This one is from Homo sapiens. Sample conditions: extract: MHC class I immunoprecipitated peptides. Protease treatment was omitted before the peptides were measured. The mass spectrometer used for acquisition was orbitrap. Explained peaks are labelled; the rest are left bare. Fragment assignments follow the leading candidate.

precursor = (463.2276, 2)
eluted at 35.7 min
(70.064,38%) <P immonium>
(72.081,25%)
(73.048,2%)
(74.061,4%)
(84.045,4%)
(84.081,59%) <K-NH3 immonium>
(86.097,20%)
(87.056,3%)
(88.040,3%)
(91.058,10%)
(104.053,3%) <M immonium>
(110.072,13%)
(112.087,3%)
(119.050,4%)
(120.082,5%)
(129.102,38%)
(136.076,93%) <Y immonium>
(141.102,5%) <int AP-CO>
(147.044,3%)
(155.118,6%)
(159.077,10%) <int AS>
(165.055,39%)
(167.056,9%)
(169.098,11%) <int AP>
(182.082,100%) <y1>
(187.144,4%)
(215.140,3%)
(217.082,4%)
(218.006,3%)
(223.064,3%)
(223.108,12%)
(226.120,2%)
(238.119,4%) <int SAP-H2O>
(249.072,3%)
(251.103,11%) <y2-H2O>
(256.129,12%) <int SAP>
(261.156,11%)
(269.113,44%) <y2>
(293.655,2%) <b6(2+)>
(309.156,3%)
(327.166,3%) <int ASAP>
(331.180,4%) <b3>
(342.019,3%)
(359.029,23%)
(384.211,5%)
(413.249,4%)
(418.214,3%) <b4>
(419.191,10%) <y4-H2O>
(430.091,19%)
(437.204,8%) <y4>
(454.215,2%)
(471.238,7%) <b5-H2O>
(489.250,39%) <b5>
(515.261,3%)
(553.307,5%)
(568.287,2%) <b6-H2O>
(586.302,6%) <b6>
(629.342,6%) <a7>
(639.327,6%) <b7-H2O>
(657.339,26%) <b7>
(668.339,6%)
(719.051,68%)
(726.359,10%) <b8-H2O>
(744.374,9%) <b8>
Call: KMASAPASY (prob. 99%)
Monoisotopic mass: 924.4375 Da
Order not fixed by the main ion series: K1-A3